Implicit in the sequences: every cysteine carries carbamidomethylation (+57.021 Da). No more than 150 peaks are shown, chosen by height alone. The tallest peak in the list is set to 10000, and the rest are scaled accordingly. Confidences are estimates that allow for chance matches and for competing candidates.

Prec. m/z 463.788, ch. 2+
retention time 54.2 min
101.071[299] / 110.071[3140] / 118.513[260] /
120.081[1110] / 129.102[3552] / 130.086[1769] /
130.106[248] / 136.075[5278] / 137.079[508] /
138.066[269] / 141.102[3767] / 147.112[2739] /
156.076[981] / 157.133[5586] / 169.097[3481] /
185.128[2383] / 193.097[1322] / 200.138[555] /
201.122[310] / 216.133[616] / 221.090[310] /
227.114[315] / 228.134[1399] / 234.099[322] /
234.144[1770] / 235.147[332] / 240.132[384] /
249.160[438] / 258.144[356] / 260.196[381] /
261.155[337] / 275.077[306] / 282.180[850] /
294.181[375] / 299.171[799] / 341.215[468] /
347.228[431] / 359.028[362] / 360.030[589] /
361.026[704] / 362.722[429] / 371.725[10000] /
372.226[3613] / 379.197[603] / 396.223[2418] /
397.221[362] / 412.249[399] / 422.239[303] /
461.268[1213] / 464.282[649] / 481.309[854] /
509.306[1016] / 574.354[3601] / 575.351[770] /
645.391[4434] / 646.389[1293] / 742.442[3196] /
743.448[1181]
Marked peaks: 147.112 (y1+ +K), 234.144 (y2+ +S), 347.228 (y3+ +I), 461.268 (y4+ +N), 574.354 (y5+ +L), 645.391 (y6+ +A), 742.442 (y7+ +P), 371.725 (y7++), 185.128 (b2+ +LA), 282.180 (b3+ +P), 129.102 (y1-H2O+), 130.086 (y1-NH3+), 216.133 (y2-H2O+), 362.722 (y7-H2O++), 157.133 (a2+), 141.102 (int. AP-CO), 169.097 (int. AP), 200.138 (int. LN-CO), 201.122 (int. IS), 228.134 (int. LN), 240.132 (int. APA), 299.171 (int. ALN), 341.215 (int. LNI), 396.223 (int. PALN), 509.306 (int. PALNI), 130.106 (y1-H2O+ M+1), 235.147 (y2+ M+1), 372.226 (y7++ M+1), 575.351 (y5+ M+1), 646.389 (y6+ M+1), 743.448 (y7+ M+1)
First choice: LAPALNISK, 99%
Mods: none; Calculated mass: 925.5597 Da; Cleavages seen: 7 of 8; Precursor neutral mass: 925.561 Da; Order not fixed by the main ion series: L1-A2

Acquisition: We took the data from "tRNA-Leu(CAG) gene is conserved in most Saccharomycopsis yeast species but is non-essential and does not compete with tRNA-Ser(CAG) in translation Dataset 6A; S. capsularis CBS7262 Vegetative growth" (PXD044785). Biological source: Saccharomycopsis capsularis. Sample details: strain: CBS7262; material: cells; time: vegetative growth, 3 days; medium: YPD agar. Digestion of the proteins employed trypsin. For these measurements the instrument was Q Exactive and fragmentation was done by HCD.